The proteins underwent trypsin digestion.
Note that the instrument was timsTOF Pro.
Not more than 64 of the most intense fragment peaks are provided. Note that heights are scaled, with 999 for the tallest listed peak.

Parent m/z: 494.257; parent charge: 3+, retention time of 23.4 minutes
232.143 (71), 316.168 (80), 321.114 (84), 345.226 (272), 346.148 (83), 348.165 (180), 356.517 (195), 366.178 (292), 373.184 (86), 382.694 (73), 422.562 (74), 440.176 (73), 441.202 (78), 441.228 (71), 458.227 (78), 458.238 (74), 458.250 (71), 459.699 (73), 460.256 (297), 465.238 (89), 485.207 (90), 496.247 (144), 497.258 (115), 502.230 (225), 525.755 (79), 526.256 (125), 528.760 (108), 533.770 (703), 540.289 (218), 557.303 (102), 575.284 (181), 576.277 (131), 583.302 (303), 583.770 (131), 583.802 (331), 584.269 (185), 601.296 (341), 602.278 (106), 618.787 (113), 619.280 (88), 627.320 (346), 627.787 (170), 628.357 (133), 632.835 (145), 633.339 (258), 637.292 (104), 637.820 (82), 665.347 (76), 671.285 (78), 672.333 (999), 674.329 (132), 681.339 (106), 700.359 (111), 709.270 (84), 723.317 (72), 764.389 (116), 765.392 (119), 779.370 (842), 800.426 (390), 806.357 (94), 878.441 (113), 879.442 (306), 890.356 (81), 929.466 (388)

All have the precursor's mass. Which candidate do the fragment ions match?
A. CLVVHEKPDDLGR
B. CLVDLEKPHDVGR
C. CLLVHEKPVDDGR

A, sequence CLVVHEKPDDLGR. Matching b and y ions: 13 for A, 4 for B and 3 for C.

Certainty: near certain, 99%
Explained peaks:
y_2 232.14
b_3 316.17
y_3 345.23
internal VHE-H2O 348.17
internal VHE 366.18
y_4 460.26
y_8²⁺ 465.24
y_9²⁺ 533.77
y_5 575.28
y_10²⁺ 583.30
y_10²⁺ M+1 583.80
y_11²⁺ 632.84
y_6 672.33
b_6 681.34
y_7 800.43
y_8 929.47